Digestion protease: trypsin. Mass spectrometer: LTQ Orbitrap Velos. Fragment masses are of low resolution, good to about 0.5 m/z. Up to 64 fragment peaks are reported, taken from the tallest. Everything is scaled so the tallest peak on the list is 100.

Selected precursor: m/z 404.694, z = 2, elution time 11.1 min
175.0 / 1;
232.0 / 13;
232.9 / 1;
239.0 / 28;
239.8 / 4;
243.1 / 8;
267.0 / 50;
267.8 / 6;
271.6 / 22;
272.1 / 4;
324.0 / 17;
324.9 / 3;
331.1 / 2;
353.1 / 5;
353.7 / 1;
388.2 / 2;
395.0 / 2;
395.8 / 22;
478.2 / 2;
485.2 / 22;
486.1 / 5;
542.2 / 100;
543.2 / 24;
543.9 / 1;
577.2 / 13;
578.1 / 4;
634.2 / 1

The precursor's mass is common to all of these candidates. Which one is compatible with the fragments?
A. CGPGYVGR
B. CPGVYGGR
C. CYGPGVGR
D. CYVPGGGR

C, i.e. CYGPGVGR. How many b and y ions match? 8 for A, 5 for B, 14 for C and 8 for D.

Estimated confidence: 0.99
Interpreted peaks: 542.2 is y(6), 267.0 is b(2), 239.0 is a(2), 543.2 is y(6)+i, 485.2 is y(5), 271.6 is y(6)^2, 395.8 is precursor-H2O^2, 324.0 is b(3), 577.2 is b(6), 232.0 is y(2), 243.1 is y(5)^2, 486.1 is y(5)+i, 353.1 is y(7)^2, 578.1 is b(6)+i, 331.1 is y(3), 478.2 is b(5), 634.2 is b(7), 175.0 is y(1)